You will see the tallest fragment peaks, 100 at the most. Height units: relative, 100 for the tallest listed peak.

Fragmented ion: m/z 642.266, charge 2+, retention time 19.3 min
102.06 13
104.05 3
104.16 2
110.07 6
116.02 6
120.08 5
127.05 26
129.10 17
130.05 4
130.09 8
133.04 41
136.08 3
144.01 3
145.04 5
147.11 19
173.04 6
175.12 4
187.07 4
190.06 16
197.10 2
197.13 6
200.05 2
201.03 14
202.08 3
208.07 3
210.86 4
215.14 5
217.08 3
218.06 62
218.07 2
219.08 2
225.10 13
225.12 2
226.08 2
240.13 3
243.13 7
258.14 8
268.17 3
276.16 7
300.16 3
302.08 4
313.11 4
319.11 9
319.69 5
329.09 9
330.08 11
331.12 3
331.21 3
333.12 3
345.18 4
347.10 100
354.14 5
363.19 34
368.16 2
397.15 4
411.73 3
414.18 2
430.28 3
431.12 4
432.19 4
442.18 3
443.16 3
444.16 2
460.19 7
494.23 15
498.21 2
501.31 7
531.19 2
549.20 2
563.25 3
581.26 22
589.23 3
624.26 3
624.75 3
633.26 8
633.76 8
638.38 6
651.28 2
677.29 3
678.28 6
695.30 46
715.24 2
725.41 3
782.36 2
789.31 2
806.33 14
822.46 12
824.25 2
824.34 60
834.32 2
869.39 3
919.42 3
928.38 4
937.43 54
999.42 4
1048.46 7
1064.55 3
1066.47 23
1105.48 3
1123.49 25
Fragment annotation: y1 +K 147.11; y2 +E 276.16; y3 +S 363.19; y4 +M 494.23; y5 +S 581.26; y6 +N 695.30; y7 +E 824.34; y8 +L 937.43; y9 +E 1066.47; y10 +G 1123.49; b2 +C(cam)G 218.06; b3 +E 347.10; b4 +L 460.19; b5 +E 589.23; y1-H2O 129.10; y1-NH3 130.09; y2-H2O 258.14; y3-H2O 345.18; y5-H2O 563.25; y6-H2O 677.29; y6-NH3 678.28; y7-H2O 806.33; y8-H2O 919.42; y9-H2O 1048.46; y10-H2O 1105.48; b2-H2O 200.05; b3-H2O 329.09; b4-H2O 442.18; a1 133.04; a2 190.06; a3 319.11; a4 432.19; p-H2O^2+ 633.26; p-NH3^2+ 633.76; internal GE 187.07; internal NS 202.08; internal EL-CO 215.14; internal SE 217.08; internal SM 219.08; internal EL-H2O 225.12; internal EL 243.13; internal GEL 300.16; internal ENS-H2O 313.11; internal ENS 331.12; internal NSM 333.12; immonium E 102.06; immonium M 104.05
Peptide call: C(cam)GELENSMSEK - very strong, 99%
Formula: C49H82N14O22S2
Cleavages seen: 10 of 10
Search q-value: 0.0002
Protein: Rootletin-like isoform X1 (LOC116290534, A0A6P8HCS5)
Position in protein: 213-223
Precursor neutral mass: 1282.517 Da

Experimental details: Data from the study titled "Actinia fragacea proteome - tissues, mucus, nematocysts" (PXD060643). The sample originates from Actinia fragacea. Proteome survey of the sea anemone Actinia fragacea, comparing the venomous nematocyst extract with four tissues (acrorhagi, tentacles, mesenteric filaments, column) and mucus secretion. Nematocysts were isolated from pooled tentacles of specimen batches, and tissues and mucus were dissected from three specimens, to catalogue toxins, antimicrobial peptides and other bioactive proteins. Sample conditions: extract: SDT buffer protein extract, trypsin digest. Protein cleavage by trypsin. Run on Q Exactive HF, fragmented with HCD.